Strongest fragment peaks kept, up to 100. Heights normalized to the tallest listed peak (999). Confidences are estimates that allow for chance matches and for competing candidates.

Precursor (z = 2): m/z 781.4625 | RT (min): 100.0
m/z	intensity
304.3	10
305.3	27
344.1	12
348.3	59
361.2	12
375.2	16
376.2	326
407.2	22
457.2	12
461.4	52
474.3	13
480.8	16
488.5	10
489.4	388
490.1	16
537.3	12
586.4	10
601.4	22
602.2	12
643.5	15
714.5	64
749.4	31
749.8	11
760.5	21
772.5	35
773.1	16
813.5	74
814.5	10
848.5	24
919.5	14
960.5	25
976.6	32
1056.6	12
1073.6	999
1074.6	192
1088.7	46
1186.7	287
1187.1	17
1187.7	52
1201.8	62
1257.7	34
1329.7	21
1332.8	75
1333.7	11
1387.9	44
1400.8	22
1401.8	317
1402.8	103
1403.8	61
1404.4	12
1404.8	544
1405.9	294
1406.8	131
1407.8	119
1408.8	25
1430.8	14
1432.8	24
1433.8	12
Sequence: (+304.21)-ALPGAVFQLWR, 99%
Mods: a TMTpro tag on the N-terminus; Chemical formula: C69[13C]7H117N17[15N]2O16; Theoretical neutral mass: 1560.9101 Da; Precursor error: +0.2 ppm; Explained intensity: 56%; Cleavages seen: 10 of 10; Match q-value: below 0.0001; Protein: SD-repeat containing protein B domain-containing protein (KY5_0206c, A0A291Q152); Order not shown by the fragments: none
Ions assigned:
1073.6	y9
489.4	b2
376.2	b1
1186.7	y10
1074.6	y9 M+1
813.5	b6
714.5	b5
1201.8	b9
348.3	a1
461.4	a2
1088.7	b8
1387.9	b10
772.5	parent-H2O++
976.6	y8
749.4	y5
960.5	b7
848.5	y6
643.5	b4
474.3	y3
814.5	b6 M+1
586.4	b3

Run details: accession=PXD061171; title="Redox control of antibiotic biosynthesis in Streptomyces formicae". The material is from Streptomyces formicae. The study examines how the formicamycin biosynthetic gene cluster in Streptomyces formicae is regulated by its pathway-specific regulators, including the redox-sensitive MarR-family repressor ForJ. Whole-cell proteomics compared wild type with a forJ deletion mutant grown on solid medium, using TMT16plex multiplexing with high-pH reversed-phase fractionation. The proteins underwent trypsin digestion. Note that the data were acquired on Orbitrap Eclipse with CID fragmentation. Fragments were measured at unit resolution, so match them within 0.5 m/z.